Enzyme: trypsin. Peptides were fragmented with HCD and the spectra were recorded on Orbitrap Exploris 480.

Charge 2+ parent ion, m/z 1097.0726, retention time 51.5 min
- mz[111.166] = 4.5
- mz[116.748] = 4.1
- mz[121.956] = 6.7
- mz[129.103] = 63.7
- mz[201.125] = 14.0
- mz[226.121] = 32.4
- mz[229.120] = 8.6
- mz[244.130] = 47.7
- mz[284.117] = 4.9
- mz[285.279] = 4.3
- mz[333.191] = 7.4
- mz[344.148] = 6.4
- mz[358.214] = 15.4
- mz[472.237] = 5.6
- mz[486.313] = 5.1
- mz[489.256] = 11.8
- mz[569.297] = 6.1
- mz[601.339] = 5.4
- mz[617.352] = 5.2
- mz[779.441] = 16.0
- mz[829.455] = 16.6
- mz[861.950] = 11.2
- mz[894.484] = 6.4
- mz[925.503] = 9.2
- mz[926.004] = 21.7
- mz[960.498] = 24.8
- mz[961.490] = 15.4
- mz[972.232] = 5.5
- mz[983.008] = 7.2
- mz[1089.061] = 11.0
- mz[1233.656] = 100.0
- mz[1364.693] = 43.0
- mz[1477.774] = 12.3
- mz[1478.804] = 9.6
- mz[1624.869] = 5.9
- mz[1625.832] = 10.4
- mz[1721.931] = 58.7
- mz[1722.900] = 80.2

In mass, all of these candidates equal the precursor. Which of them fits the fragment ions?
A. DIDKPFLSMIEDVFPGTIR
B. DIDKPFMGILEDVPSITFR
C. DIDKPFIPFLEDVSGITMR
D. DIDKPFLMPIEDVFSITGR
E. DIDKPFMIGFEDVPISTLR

Choice D, DIDKPFLMPIEDVFSITGR. b and y ions matched: 10 for A, 8 for B, 10 for C, 15 for D and 10 for E.

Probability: 99%
Fragment annotation:
y3 333.191
y7 779.441
y8 894.484
y11 1233.656
y12 1364.693
y13 1477.774
y14 1624.869
y15 1721.931
y16++ 925.503
y17++ 983.008
b2 229.120
b3 344.148
b4 472.237
b5 569.297
b7 829.455
b8 960.498
a2 201.125
internal PFL 358.214
internal KPFL 486.313
internal PFLM 489.256